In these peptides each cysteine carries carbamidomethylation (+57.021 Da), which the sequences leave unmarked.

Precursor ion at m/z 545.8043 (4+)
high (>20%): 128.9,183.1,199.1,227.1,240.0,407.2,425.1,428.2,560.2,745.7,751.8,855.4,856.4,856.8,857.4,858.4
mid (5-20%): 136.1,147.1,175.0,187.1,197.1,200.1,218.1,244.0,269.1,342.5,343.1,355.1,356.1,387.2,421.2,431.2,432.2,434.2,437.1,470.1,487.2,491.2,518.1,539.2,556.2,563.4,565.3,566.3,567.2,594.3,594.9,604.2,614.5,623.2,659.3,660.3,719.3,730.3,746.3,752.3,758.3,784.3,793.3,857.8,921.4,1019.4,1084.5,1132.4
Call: IPEKPIFENEKPVVENVAK
Estimated probability: 99%
Modified residues: none; Chemical formula: C100H162N24O30; Theoretical neutral mass: 2179.1889 Da; Precursor mass error: -0.4 ppm; Intensity explained: 36%; From protein: SH3b domain-containing protein (Tery_4714, Q10VP7); Location: 38-56; Species: Trichodesmium erythraeum; Stretches of unproven order: I1-E3, F7-K11, N16-V17
Peaks accounted for:
147.1	y1+
218.1	y2+
431.2	y4+
560.2	y5+
659.3	y6+
758.3	y7+
855.4	y8+
751.8	y13++
857.4	y15++
921.4	y16++
565.3	b5+
128.9	y1-H2O+
183.1	a2+
856.4	y8+ iso1

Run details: Derived from Trichodesmium erythraeum IMS101. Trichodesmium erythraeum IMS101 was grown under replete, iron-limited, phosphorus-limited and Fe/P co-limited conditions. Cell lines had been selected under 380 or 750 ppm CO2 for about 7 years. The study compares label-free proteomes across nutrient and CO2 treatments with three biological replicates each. Sample conditions: strain: IMS101. Proteolytic enzyme: trypsin. Data acquired on Orbitrap Fusion. Fragments were measured at unit resolution, so match them within 0.5 m/z.